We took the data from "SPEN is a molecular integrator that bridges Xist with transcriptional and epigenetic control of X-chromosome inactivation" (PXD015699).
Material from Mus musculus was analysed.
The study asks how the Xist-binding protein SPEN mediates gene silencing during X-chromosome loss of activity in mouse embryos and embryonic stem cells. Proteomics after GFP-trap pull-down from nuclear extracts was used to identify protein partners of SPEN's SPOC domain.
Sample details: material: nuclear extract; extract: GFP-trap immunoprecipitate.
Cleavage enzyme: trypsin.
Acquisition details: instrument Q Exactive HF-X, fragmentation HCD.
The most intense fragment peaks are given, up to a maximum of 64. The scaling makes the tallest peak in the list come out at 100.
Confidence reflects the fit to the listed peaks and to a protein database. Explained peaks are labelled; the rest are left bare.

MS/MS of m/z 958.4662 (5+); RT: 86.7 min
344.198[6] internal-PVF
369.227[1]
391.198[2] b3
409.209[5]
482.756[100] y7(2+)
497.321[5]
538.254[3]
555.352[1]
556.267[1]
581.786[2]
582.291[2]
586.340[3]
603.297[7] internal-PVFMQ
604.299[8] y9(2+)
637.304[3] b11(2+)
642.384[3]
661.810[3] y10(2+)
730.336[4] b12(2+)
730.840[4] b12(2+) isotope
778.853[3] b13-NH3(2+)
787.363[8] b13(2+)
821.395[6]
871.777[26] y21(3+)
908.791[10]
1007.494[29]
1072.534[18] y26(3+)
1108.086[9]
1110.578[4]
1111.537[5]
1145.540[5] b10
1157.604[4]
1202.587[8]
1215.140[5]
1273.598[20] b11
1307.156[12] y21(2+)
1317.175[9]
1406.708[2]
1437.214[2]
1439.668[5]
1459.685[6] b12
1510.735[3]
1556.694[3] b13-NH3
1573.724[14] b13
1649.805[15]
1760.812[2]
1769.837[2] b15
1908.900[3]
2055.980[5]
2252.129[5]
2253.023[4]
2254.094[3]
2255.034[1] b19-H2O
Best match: YINFEHNVAGQWNPVFMQPLPEEEIVIRDDQDPREMYLR
Probability: 90%
PTMs: none | Precursor error: +0.9 ppm | From protein: Nuclear pore complex protein Nup160 (Nup160, Q9Z0W3) | Observed mass: 4787.295 Da